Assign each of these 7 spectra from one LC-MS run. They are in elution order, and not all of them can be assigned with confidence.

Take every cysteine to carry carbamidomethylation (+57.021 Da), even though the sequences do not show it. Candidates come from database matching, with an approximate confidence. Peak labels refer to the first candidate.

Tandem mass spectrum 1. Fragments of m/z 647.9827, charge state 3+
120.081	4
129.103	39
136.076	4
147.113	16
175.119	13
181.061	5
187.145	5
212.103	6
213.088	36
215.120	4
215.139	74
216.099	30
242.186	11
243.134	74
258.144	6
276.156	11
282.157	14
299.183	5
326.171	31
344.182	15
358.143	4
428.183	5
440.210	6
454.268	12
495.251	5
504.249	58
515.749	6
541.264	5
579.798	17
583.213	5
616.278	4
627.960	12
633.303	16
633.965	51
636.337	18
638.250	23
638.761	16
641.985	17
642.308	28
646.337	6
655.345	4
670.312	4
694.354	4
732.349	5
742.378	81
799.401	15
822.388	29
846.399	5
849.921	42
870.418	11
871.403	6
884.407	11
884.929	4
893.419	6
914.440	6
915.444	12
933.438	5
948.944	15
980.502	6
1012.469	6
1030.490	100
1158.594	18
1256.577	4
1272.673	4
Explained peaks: 147.113 [y1], 276.156 [y2], 504.249 [y4], 846.399 [y7], 933.438 [y8], 1030.490 [y9], 515.749 [y9(2+)], 1158.594 [y10], 579.798 [y10(2+)], 636.337 [y11(2+)], 742.378 [y13(2+)], 799.401 [y14(2+)], 849.921 [y15(2+)], 914.440 [y16(2+)], 243.134 [b2], 344.182 [b3], 670.312 [b6], 129.103 [y1-18], 258.144 [y2-18], 1012.469 [y9-18], 326.171 [b3-18], 440.210 [b4-18], 646.337 [b12-17(2+)], 215.139 [a2], 642.308 [a6], 641.985 [parent-17(3+)], 212.103 [int(NP)], 213.088 [int(PD)], 216.099 [int(TN)], 242.186 [int(IK)], 358.143 [int(EPM)], 454.268 [int(PDIK)]
Top candidate: LETNPDIKPSNVEPMEK with an M+1 precursor
Conf.: strong, 90%

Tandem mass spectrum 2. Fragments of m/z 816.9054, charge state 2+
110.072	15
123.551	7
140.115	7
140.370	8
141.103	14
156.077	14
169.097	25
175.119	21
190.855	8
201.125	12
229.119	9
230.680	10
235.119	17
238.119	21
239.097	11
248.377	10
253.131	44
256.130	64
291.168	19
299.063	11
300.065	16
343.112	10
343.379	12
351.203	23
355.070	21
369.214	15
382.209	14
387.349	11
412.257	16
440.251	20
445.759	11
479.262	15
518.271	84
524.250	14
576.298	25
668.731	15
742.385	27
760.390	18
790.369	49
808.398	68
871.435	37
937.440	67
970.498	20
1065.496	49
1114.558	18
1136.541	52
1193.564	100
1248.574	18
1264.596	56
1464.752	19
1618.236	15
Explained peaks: 175.119 [y1], 790.369 [y8], 937.440 [y9], 1065.496 [y10], 1136.541 [y11], 1193.564 [y12], 1264.596 [y13], 169.097 [b2], 256.130 [b3], 369.214 [b4], 440.251 [b5], 524.250 [y10-18(2+)], 238.119 [b3-18], 351.203 [b4-18], 479.262 [b6-18], 141.103 [a2], 412.257 [a5], 808.398 [parent-17(2+)], 201.125 [int(SL)]
Top candidate: PASLAGAQFGGSGLEDR
Conf.: very strong, 99%

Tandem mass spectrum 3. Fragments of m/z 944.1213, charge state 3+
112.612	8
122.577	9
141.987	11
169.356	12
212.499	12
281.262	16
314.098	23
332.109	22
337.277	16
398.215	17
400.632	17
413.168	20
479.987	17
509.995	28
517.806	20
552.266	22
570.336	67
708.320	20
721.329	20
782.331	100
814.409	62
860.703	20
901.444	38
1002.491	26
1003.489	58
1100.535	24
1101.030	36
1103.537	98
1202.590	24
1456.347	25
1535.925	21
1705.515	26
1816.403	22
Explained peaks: 398.215 [y3], 814.409 [y7], 901.444 [y8], 1002.491 [y9], 1103.537 [y10], 552.266 [y10(2+)], 1202.590 [y11], 1100.535 [y21(2+)], 332.109 [b3], 314.098 [b3-18], 413.168 [b4-18], 1101.030 [y21(2+) isotope]
Top candidate: EDSVSLN[Deamidated]GNHSVLSSTVTTSSTDLNHK
Conf.: moderate, 70%
Next best: EDSVSLNGN[Deamidated]HSVLSSTVTTSSTDLNHK (very weak, 15%)

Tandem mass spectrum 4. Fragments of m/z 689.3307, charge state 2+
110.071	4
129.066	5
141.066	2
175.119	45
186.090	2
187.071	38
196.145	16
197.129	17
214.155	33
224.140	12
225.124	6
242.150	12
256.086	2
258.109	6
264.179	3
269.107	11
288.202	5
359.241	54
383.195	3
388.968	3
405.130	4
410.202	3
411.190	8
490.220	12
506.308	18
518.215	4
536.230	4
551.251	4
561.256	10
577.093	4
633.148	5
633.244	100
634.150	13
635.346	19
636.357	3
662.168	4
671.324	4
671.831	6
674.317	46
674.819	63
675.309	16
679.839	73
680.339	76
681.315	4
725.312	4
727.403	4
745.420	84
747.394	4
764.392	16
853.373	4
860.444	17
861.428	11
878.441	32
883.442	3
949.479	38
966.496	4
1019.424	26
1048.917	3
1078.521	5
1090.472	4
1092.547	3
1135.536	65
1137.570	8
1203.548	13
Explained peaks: 175.119 [y1], 288.202 [y2], 359.241 [y3], 506.308 [y4], 635.346 [y5], 764.392 [y6], 878.441 [y7], 949.479 [y8], 1078.521 [y9], 1135.536 [y10], 242.150 [b2], 224.140 [b2-18], 225.124 [b2-17], 410.202 [b4-18], 411.190 [b4-17], 725.312 [b7-17], 853.373 [b8-18], 214.155 [a2], 679.839 [parent-18(2+)], 680.339 [parent-17(2+)], 187.071 [int(GE)], 258.109 [int(GEA)]
Top candidate: QLGEANEEFALR with an M+1 precursor
Conf.: strong, 90%

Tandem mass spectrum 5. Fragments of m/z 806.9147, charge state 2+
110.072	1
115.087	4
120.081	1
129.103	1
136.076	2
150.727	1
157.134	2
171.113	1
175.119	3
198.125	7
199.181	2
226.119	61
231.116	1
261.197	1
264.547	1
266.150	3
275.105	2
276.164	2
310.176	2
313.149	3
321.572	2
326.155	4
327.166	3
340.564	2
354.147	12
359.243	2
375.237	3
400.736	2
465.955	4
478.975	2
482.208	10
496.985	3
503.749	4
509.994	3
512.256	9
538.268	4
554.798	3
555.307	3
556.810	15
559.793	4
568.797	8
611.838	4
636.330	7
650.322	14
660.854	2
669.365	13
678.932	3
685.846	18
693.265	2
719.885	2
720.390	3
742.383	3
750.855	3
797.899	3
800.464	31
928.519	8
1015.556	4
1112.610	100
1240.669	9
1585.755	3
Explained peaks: 175.119 [y1], 276.164 [y2], 375.237 [y3], 800.464 [y7], 400.736 [y7(2+)], 928.519 [y9], 1015.556 [y10], 1112.610 [y11], 556.810 [y11(2+)], 1240.669 [y12], 669.365 [y13(2+)], 719.885 [y14(2+)], 611.838 [y12-18(2+)], 660.854 [y13-17(2+)], 797.899 [parent-18(2+)], 198.125 [int(PQ-28)], 226.119 [int(PQ)], 313.149 [int(QPS)], 327.166 [int(TPQ)], 538.268 [int(PQPSGA)], 720.390 [y14(2+) isotope]
Top candidate: [Carbamyl]-MTPQPSGAPTVQVTR
Conf.: very strong, 99%

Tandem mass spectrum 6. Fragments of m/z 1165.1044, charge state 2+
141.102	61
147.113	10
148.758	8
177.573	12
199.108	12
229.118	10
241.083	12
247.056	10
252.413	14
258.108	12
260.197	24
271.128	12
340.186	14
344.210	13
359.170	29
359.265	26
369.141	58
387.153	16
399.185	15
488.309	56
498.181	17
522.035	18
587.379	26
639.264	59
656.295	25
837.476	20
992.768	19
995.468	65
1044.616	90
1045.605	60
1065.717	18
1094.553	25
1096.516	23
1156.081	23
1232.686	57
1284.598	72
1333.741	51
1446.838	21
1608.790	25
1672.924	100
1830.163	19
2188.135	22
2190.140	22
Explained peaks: 147.113 [y1], 260.197 [y2], 359.265 [y3], 488.309 [y4], 587.379 [y5], 1044.616 [y9], 1232.686 [y11], 1333.741 [y12], 1446.838 [y13], 1672.924 [y15], 2188.135 [y19], 1094.553 [y19(2+)], 271.128 [b2], 639.264 [b5-18], 1156.081 [parent-18(2+)], 199.108 [int(TP)], 229.118 [int(VE)], 258.108 [int(EQ)], 340.186 [int(PEL)], 359.170 [int(PNF)], 369.141 [int(EEQ-18)], 387.153 [int(EEQ)]
Top candidate: [Acetyl]-VEEQEPELTSTPNFVVEVIK
Conf.: strong, 90%

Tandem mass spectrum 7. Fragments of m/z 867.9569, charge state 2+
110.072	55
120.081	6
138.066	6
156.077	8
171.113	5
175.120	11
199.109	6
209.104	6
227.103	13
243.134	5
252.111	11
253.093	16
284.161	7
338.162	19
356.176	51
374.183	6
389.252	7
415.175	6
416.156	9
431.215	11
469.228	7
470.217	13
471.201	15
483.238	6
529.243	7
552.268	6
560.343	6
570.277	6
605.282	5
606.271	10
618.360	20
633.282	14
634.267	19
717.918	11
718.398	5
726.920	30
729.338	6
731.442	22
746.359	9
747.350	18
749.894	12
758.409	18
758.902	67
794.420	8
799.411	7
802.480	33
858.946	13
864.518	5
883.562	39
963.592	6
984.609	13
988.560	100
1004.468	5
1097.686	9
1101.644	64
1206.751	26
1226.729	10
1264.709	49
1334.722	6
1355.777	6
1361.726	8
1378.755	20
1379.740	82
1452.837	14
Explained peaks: 175.120 [y1], 389.252 [y3], 618.360 [y5], 731.442 [y6], 802.480 [y7], 988.560 [y8], 1101.644 [y9], 1264.709 [y10], 1379.740 [y11], 758.902 [y12(2+)], 794.420 [y13(2+)], 356.176 [b3], 471.201 [b4], 634.267 [b5], 747.350 [b6], 1004.468 [b8], 1361.726 [y11-18], 749.894 [y12-18(2+)], 338.162 [b3-18], 729.338 [b6-18], 606.271 [a5], 858.946 [parent-18(2+)], 209.104 [int(AH)], 253.093 [int(HN[Deamidated])], 416.156 [int(HN[Deamidated]Y)], 529.243 [int(HN[Deamidated]YI)], 110.072 [immonium H], 120.081 [immonium F]
Top candidate: FAHN[Deamidated]YIWALTQTLR
Conf.: very strong, 99%

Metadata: This sample is of Homo sapiens origin. The protease used was trypsin. Fragmented using HCD.